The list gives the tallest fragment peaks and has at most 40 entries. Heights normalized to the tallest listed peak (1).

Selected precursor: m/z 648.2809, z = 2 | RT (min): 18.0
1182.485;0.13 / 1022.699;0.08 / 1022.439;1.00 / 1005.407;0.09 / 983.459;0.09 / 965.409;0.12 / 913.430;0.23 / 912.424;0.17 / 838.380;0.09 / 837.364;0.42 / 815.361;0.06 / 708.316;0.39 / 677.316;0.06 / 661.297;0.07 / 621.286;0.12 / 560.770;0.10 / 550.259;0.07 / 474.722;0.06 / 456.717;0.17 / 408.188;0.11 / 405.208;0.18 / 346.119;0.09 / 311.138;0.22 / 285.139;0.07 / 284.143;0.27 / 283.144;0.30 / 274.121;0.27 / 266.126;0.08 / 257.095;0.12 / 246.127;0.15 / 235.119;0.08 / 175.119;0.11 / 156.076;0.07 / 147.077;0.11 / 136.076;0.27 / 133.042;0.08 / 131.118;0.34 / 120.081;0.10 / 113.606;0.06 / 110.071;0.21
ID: LC(cam)GQESTDTER (confidence 99%)
Modified residues: carbamidomethylation on C2; Calculated mass: 1294.5459 Da; Explained intensity: 46%; Bond coverage: 8 of 10; Protein match: Mannan-binding lectin serine protease 2 (MASP2, O00187); Position in protein: 89-99; Species: Homo sapiens; Specificity: one end was not made by the enzyme
Matched peaks: 133.042 (C(cam) immonium); 175.119 (y1); 246.127 (a2); 274.121 (b2); 346.119 (internal C(cam)GQ); 405.208 (y3); 621.286 (y5); 708.316 (y6); 837.364 (y7); 965.409 (y8); 1005.407 (y9-NH3); 1022.439 (y9); 1182.485 (y10)

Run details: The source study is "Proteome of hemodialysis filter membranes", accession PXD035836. Taxonomy: Homo sapiens. Conditions of this sample: material: hemodialysis membrane eluate; clinical group: end stage renal disease; treatment: hemodialysis; extract: chaotropic buffer elution; time: day 9; method: Orbitrap Exploris 480 with FAIMS. The protein sample was treated with trypsin for digestion. Fragmentation method: HCD.